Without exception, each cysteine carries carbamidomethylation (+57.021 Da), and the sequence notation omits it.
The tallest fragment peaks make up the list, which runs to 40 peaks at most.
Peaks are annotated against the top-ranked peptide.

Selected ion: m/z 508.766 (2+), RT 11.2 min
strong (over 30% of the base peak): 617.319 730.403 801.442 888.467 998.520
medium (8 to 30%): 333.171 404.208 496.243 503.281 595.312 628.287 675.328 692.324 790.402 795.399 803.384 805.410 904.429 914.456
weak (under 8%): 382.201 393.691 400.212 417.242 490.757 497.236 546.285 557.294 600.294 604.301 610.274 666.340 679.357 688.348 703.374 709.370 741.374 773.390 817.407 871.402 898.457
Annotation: {"617.32": "y6", "888.47": "y9", "801.44": "y8", "730.40": "y7", "595.31": "b6-18", "795.40": "b8-18", "404.21": "y4", "503.28": "y5", "333.17": "y3", "496.24": "b5-18", "400.21": "b4", "600.29": "y6-17", "666.34": "b7-18", "497.24": "b5-17", "382.20": "b4-18"}
Proposed sequence: QSAINVAEGK
Chance of being right: 0.99
Mods: none | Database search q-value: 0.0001 | Source protein: Band 7 domain-containing protein (PDIGIT_LOCUS1029, A0A9W4XDM8) | Location: 255-264 | Species: Periconia digitata | Observed mass: 1015.517 Da | Residues the ladder does not order: E8-K10
Probable co-eluting peptide: LTQEEIER/2 at m/z 509.26, with y3 417.24, y4 546.29, y6 803.38, y7 904.43

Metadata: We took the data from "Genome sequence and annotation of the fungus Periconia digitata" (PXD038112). Source species: Periconia digitata. Recorded for this sample: strain: Y3 (CNCM I-4278); material: mycelium. enzyme=trypsin. These spectra were measured on timsTOF Pro.